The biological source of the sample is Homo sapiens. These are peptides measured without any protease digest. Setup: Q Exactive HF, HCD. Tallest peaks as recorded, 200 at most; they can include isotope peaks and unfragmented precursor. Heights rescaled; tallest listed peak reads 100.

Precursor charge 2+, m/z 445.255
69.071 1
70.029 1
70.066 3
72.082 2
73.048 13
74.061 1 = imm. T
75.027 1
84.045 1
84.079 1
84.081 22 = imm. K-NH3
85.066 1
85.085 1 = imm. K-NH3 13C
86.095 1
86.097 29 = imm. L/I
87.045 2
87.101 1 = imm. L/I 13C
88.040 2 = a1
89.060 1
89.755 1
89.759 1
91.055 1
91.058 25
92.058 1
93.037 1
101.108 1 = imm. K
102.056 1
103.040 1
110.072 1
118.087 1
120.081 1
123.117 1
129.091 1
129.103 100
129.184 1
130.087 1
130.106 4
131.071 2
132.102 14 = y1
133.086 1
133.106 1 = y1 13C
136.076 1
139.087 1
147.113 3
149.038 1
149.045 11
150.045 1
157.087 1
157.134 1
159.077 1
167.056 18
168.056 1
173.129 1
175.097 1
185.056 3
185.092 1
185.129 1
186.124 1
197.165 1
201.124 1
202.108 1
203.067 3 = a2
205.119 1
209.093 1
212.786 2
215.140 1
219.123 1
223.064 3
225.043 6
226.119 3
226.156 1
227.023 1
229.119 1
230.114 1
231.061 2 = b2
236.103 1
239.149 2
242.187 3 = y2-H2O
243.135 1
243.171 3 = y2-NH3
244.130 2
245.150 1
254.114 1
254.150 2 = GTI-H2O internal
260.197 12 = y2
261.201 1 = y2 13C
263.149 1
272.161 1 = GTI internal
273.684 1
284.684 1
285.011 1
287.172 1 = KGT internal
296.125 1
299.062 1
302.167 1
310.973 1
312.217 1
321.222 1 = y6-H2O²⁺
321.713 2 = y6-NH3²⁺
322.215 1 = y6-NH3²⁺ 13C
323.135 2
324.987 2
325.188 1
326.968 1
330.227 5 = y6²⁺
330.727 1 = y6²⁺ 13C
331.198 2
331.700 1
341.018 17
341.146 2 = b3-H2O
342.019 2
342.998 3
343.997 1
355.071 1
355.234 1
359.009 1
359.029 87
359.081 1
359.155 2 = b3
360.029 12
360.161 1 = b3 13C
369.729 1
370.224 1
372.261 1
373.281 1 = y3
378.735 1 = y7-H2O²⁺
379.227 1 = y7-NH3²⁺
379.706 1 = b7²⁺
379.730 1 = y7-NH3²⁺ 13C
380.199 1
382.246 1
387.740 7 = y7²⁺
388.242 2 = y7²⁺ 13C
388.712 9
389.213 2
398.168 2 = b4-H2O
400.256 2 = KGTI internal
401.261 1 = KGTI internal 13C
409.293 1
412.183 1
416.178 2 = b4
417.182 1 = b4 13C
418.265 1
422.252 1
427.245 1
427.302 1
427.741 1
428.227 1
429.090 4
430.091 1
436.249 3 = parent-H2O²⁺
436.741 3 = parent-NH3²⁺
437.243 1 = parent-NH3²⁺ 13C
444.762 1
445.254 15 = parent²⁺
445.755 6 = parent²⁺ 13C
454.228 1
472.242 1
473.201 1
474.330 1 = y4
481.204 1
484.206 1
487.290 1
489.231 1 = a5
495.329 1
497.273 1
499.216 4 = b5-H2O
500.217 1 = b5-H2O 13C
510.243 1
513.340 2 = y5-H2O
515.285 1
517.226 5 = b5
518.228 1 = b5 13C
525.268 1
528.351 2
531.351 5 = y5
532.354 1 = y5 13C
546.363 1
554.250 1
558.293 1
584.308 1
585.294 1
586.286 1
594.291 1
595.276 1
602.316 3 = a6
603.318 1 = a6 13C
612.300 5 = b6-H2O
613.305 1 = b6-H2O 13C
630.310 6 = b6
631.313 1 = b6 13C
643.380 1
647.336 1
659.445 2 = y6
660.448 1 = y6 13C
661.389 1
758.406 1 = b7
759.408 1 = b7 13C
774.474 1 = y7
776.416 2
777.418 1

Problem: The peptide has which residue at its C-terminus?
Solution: Leucine or isoleucine, i.e. L/I.

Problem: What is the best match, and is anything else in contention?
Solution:
* DDKGTIKL (confidence 0.99)

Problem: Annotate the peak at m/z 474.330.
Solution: What appears at m/z 474.330 is y4, namely the last 4 residues (TIKL), charge 1+.

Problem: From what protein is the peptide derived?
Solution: Cyclin-dependent kinase 1 (CDK1, P06493), residues 137 to 144.

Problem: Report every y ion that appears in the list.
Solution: y1, y2, y3, y4, y5, y6 and y7.

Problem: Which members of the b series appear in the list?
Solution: b2, b3, b4, b5, b6 and b7.